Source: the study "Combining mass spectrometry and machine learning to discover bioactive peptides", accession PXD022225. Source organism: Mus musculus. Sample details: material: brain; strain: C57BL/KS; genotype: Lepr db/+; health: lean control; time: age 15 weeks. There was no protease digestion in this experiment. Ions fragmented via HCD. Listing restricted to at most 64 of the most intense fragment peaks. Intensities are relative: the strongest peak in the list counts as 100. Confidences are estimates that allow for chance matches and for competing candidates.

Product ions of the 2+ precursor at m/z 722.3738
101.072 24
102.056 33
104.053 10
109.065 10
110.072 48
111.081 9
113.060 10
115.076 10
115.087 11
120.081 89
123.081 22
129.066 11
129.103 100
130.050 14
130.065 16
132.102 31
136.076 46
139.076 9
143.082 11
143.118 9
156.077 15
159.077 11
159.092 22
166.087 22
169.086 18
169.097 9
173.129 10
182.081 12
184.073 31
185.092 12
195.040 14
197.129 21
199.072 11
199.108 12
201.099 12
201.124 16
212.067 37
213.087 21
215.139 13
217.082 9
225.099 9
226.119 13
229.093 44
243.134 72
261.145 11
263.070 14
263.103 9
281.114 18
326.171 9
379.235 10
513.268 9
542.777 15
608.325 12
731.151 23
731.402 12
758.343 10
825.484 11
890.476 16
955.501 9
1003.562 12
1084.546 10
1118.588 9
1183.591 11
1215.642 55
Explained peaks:
| m/z | ion |
|---|---|
| 132.10 | y1 +L |
| 261.15 | y2 +E |
| 890.48 | y7 |
| 1003.56 | y8 +I |
| 1118.59 | y9 +D |
| 1215.64 | y10 +P |
| 608.33 | y10++ |
| 229.09 | b2 +NN |
| 1183.59 | b10 |
| 243.13 | y2-H2O |
| 212.07 | b2-NH3 |
| 201.10 | a2 |
| 326.17 | int(PDI) |
| 101.07 | imm. Q |
| 102.06 | imm. E |
| 104.05 | imm. M |
Top hit: NNPDIMRQTLEL (prob. 50%) / NNPDIMRQTLEI (prob. 50%)